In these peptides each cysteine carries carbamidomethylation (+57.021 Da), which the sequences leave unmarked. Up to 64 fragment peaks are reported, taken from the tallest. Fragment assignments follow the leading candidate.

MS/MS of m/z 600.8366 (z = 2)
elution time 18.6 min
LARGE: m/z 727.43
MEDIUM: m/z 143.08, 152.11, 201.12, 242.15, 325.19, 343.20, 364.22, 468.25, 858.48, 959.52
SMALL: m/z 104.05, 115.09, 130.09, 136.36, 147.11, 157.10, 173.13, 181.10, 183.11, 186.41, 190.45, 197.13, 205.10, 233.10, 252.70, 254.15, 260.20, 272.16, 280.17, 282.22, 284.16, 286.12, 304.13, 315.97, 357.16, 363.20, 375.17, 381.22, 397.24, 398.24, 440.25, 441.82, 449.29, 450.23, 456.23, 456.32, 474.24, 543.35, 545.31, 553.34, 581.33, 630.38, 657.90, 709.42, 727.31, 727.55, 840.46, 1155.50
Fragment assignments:
| m/z | ion |
|---|---|
| 727.43 | y6 |
| 959.52 | y8 |
| 325.19 | b4-H2O |
| 143.08 | b2 |
| 858.48 | y7 |
| 242.15 | b3 |
| 468.25 | int. PSSK[+68.0262] |
| 343.20 | b4 |
| 201.12 | int. VT |
| 364.22 | y6^2+ |
| 581.33 | int. PSSK[+68.0262]L |
| 104.05 | imm. M |
| 115.09 | a2 |
| 254.15 | int. AVT-H2O |
| 630.38 | y5 |
| 456.32 | y3 |
| 183.11 | int. VT-H2O |
| 543.35 | y4 |
| 233.10 | int. TM |
| 205.10 | int. TM-CO |
| 397.24 | int. SK[+68.0262]L |
| 147.11 | y1 |
| 284.16 | int. SK[+68.0262] |
| 173.13 | int. VT-CO |
| 456.23 | b5-H2O |
| 272.16 | int. AVT |
| 474.24 | b5 |
| 840.46 | y7-H2O |
| 130.09 | y1-NH3 |
| 709.42 | y6-H2O |
| 260.20 | y2 |
Peptide call: AAVTMPSSK[+68.0262]LK 99%
Modifications: crotonylation on K9 | Share of listed intensity explained: 76% | Species: Escherichia coli | Neutral mass: 1199.659 Da | Residues whose order the peaks leave open: none

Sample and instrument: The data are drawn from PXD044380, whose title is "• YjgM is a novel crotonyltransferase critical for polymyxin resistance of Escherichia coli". This sample is of Escherichia coli origin. Whole-cell protein digested with trypsin; crotonyl-lysine peptides enriched with anti-crotonyl resin; nanoLC on a 15 cm C18 column with a 40 min gradient; NSI Q Exactive Plus MS/MS. The sample: material: whole-cell protein; genotype: wild type; extract: crotonyl-lysine peptide enrichment. Proteins were cut into peptides with trypsin. Fragmentation | HCD.